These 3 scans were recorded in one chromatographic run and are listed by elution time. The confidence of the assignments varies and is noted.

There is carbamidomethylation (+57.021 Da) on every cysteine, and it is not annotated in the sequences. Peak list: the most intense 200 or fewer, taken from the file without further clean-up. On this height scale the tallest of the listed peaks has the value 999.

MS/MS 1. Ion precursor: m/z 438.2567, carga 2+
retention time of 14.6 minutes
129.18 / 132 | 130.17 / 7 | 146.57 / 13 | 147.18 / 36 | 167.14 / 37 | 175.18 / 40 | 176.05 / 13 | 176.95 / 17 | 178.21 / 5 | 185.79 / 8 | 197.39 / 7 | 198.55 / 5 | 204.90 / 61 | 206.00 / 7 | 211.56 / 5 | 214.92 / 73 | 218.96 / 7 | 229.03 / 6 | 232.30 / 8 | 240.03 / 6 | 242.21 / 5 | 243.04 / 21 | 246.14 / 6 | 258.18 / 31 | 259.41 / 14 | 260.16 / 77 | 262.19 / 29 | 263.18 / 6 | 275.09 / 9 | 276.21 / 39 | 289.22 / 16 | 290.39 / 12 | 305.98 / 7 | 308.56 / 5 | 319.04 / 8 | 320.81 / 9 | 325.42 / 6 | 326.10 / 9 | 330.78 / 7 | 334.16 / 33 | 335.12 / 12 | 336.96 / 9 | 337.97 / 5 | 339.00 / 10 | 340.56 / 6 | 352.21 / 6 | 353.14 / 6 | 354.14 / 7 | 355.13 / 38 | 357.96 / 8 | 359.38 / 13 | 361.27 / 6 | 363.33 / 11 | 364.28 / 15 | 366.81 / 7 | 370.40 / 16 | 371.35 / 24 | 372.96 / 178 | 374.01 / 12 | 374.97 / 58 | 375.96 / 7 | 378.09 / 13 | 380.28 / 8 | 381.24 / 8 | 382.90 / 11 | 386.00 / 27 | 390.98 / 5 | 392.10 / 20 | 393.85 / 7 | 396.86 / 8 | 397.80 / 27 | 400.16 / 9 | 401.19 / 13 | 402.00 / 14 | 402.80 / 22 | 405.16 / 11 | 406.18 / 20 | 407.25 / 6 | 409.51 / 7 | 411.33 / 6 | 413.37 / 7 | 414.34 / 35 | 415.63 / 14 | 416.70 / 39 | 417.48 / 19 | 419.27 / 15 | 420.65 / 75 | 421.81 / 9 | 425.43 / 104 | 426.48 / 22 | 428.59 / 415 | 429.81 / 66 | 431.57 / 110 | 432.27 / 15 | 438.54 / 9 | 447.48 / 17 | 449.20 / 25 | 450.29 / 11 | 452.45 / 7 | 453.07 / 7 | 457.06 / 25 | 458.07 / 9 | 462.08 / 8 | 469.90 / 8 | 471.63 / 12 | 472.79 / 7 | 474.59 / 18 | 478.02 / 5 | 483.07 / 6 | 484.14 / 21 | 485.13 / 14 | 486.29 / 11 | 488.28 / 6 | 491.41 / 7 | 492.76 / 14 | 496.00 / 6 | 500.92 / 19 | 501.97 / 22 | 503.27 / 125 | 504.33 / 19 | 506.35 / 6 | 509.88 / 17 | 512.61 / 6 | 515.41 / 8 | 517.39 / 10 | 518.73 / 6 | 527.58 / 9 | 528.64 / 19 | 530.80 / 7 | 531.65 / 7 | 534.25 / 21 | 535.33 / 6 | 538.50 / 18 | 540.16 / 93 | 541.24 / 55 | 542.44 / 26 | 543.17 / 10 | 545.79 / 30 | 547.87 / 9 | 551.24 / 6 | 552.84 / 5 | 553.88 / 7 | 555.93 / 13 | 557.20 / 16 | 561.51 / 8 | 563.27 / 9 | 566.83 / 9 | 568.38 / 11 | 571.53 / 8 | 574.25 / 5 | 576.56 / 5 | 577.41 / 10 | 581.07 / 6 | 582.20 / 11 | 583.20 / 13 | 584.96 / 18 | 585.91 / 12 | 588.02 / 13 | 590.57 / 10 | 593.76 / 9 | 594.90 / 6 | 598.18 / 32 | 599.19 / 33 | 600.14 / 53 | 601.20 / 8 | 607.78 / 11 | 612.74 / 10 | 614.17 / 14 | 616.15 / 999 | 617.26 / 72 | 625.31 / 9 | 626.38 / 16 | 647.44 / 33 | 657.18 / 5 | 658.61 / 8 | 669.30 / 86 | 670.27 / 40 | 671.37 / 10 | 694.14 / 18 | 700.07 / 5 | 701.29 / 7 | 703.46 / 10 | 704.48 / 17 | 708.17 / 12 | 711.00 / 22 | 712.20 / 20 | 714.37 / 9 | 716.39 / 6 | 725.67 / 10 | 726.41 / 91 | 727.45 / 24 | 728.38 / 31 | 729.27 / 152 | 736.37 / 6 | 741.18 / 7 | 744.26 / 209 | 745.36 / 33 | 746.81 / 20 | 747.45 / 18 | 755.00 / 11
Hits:
1. MKLQVEK (strong, 95%)
Mass error: +4.8 ppm
Bond coverage: 6 of 6
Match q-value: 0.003
Observed mass: 874.499 Da
Peak labels: [(374.97, "y3+"), (503.27, "y4+"), (616.15, "y5+"), (744.26, "y6+"), (372.96, "b3+"), (600.14, "b5+"), (729.27, "b6+"), (598.18, "y5-H2O+"), (599.19, "y5-NH3+"), (726.41, "y6-H2O+"), (355.13, "b3-H2O+"), (484.14, "b4-NH3+"), (374.01, "b3+ isotope"), (375.96, "y3+ isotope"), (504.33, "y4+ isotope"), (601.20, "b5+ isotope"), (617.26, "y5+ isotope"), (727.45, "y6-H2O+ isotope"), (745.36, "y6+ isotope")]

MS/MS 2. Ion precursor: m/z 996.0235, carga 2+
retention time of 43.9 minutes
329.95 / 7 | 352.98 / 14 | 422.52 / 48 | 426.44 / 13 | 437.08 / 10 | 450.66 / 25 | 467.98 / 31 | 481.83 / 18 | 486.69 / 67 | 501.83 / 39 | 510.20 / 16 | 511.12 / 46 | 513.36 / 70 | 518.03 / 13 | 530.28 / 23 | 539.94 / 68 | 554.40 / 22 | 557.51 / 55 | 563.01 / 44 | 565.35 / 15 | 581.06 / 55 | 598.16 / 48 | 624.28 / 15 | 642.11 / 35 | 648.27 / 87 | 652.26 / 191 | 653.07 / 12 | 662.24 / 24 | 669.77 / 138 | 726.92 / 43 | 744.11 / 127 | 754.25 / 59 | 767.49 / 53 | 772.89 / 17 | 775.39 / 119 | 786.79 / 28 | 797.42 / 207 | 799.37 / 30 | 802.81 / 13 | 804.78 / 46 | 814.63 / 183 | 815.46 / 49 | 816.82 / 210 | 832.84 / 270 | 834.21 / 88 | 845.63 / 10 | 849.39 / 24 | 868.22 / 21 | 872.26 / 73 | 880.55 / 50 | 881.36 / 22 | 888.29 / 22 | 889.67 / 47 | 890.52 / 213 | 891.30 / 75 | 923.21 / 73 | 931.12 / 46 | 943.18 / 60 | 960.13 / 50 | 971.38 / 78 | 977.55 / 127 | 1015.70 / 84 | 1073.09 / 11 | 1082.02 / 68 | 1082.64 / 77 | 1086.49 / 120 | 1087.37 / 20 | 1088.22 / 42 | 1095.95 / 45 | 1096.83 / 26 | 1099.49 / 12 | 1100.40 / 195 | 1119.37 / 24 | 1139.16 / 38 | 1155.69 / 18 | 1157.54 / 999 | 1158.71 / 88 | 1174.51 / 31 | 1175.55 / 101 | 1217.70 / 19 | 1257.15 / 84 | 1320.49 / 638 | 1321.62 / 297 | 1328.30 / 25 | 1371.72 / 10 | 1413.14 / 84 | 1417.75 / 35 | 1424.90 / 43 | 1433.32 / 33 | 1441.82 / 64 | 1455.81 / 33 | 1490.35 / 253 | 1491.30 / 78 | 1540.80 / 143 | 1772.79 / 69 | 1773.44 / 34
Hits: no reliable match
Observed mass: 1990.032 Da

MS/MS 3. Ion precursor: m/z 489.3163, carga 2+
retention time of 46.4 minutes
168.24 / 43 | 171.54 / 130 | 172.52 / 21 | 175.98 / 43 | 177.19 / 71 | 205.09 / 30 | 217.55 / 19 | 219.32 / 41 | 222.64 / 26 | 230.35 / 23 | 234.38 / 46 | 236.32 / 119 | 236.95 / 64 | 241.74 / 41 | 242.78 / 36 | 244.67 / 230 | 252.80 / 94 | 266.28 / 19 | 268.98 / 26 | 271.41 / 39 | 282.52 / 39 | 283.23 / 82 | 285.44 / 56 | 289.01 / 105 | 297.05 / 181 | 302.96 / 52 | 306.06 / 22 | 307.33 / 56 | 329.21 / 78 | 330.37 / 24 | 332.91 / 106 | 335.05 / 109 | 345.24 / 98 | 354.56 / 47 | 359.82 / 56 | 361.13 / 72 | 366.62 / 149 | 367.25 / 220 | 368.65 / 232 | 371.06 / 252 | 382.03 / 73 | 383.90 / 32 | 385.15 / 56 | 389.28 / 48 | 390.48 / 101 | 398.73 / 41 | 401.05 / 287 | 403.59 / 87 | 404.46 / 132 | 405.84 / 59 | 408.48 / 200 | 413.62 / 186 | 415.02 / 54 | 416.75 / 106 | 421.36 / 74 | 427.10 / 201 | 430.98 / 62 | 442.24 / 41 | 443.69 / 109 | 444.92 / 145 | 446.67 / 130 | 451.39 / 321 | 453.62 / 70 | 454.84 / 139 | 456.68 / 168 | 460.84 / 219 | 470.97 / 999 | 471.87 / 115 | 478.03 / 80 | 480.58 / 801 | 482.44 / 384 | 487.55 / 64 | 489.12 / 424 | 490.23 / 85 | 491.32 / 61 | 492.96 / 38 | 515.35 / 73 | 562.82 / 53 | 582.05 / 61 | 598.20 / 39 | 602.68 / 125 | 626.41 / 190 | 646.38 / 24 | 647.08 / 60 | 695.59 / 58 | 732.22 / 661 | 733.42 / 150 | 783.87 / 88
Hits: none found
Observed mass: 976.618 Da

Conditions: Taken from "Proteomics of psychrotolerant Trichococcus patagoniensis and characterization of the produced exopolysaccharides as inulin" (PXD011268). The sample originates from Trichococcus patagoniensis. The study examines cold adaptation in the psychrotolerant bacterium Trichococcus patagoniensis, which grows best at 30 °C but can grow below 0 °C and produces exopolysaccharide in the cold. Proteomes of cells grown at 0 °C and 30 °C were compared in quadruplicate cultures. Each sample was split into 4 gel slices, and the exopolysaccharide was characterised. Sample conditions: strain: DSM 18806T; material: cells; treatment: growth at 0 °C; extract: French press lysate, in-gel tryptic digest; fraction: gel slice c. Enzymatic digestion was performed using trypsin. Spectra were acquired by CID fragmentation; the instrument was LTQ Orbitrap. MS2 resolution: low (0.5 m/z tolerance).